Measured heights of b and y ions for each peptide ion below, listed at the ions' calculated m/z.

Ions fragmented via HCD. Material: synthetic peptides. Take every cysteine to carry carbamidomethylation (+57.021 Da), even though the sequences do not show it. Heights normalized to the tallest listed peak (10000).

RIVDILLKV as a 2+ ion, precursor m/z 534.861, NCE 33
118.086/515 "y1+"; 246.181/3440 "y2+"; 359.265/451 "y3+"; 484.288/2952 "b4+"; 597.372/3218 "b5+"; 710.456/8970 "b6+"; 823.540/10000 "b7+"

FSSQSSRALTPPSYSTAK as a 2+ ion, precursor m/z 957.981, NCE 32
147.113/1703 "y1+"; 218.150/2000 "y2+"; 235.108/347 "b2+"; 319.198/1318 "y3+"; 406.230/2369 "y4+"; 533.270/438 "b10++"; 569.293/612 "y5+"; 630.323/453 "b12++"
656.325/493 "y6+"; 673.839/323 "b13++"; 753.378/1460 "y7+"; 780.363/557 "b7+"; 840.931/636 "y16++"; 850.430/8105 "y8+"; 884.929/421 "b17++"; 951.478/821 "y9+"
964.485/1532 "b9+"; 1065.532/10000 "b10+"; 1346.670/950 "b13+"; 1509.733/753 "b14+"; 1596.765/561 "b15+"; 1697.813/317 "b16+"; 1768.850/359 "b17+"

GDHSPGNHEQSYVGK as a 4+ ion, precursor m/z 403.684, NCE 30
147.113/4395 "y1+"; 204.134/10000 "y2+"; 303.203/6968 "y3+"; 310.115/2067 "b3+"; 397.147/3069 "b4+"; 401.665/1111 "b8++"; 466.186/3064 "b9++"; 466.266/1542 "y4+"
530.216/4531 "b10++"; 551.221/1170 "b6+"; 573.732/2939 "b11++"